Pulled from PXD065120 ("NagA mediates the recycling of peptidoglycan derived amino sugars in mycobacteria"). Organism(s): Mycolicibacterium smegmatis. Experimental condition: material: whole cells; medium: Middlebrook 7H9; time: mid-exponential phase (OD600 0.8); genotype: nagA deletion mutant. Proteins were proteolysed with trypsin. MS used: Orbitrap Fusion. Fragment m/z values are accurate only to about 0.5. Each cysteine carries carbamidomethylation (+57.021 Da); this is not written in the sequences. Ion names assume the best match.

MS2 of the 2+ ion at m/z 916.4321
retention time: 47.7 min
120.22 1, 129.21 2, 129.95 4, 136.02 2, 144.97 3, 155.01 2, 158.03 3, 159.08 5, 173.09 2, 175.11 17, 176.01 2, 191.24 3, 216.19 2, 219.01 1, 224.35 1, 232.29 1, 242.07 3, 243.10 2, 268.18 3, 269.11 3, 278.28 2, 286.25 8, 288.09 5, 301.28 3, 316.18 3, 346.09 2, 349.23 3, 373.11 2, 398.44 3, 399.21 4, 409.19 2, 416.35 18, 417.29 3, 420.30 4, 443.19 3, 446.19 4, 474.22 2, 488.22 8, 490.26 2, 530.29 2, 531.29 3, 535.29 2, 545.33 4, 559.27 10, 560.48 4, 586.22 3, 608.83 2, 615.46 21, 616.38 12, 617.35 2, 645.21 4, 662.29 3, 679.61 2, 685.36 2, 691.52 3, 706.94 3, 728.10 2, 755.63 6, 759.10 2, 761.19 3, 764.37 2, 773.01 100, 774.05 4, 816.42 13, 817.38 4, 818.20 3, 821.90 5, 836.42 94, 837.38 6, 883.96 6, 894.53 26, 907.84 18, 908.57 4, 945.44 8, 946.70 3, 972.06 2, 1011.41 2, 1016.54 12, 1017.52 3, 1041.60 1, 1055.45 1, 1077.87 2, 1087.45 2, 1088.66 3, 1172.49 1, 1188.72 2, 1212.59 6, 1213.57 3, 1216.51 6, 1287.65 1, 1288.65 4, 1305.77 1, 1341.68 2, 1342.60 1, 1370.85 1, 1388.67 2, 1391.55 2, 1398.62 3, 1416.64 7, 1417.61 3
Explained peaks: 175.11 -> y1; 416.35 -> y3; 545.33 -> y4; 616.38 -> y5; 945.44 -> y8; 1016.54 -> y9; 615.46 -> y11²⁺; 773.01 -> y13²⁺; 173.09 -> b2; 288.09 -> b3; 474.22 -> b4; 1216.51 -> b11; 1416.64 -> b13; 158.03 -> y1-NH3; 286.25 -> y2-NH3; 399.21 -> y3-NH3; 1212.59 -> y11-NH3; 1341.68 -> y12-NH3; 1398.62 -> b13-H2O; 446.19 -> a4; 1388.67 -> a13; 816.42 -> b7 or y7; 159.08 -> immonium W; 417.29 -> y3 M+1; 617.35 -> y5 M+1; 1017.52 -> y9 M+1; 1213.57 -> y11-NH3 M+1; 1342.60 -> y12-NH3 M+1; 1417.61 -> b13 M+1
Assignment: TADWEGRAEAEAELQR [0.99]
Elemental formula: C76H118N24O29; Intensity explained: 46%; Bond coverage: 10 of 15; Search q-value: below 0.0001; Protein: Inorganic pyrophosphatase (ppa, I7FU54); Taxon: Mycolicibacterium smegmatis; Measured neutral mass: 1830.850 Da